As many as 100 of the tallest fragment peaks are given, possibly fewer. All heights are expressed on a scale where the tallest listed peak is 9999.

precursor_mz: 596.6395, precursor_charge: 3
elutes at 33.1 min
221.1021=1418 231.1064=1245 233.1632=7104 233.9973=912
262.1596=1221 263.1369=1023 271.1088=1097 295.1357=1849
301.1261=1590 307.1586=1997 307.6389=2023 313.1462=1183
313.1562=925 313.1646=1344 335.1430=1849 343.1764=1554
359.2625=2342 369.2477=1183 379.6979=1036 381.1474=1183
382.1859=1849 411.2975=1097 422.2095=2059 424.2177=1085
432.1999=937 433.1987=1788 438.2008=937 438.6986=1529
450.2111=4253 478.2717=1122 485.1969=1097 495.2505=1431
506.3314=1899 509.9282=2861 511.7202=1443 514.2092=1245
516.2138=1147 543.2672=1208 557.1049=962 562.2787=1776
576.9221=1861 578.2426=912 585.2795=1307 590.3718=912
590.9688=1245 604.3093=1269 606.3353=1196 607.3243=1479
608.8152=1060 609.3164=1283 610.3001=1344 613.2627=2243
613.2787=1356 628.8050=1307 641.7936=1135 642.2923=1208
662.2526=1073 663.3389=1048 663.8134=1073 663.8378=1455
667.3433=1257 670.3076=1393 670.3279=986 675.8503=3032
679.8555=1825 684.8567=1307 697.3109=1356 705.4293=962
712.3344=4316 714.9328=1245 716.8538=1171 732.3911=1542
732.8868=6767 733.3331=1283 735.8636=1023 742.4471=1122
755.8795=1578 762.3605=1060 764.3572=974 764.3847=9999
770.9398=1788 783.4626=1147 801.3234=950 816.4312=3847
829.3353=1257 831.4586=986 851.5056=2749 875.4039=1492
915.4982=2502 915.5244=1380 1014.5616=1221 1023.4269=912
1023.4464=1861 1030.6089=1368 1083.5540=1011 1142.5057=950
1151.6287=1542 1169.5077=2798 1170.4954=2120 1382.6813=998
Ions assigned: 359.2625 (y3 +LVK), 506.3314 (y4 +F), 816.4312 (y6 +YM(ox)), 915.4982 (y7 +V), 764.3847 (y12 2+), 509.9282 (y12 3+), 641.7936 (b10 2+), 1014.5616 (y8-CH4SO), 233.1632 (a2), 590.9688 (precursor-NH3 3+), 642.2923 (b10 2+ 13C)
Assignment: FIPSQHYVYM(ox)FLVK
Estimated confidence: probable, 90%
Calculated monoisotopic mass: 1786.9116 Da
Precursor mass error: -8.4 ppm
Protein match: Neutrophil cytosol factor 1 (Ncf1, Q09014)
Position in protein: 18-31
Organism: Mus musculus
Neutral mass: 1786.897 Da
Order not fixed by the main ion series: F1-I2, P3-Y7, Y9-M10, L12-K14

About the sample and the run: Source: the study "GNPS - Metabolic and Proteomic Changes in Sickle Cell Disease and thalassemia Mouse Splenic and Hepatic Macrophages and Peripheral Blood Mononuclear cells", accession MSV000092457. The sample was obtained from Mus musculus. Digestion: trypsin. The experiment used timsTOF Pro 2 as its mass spectrometer.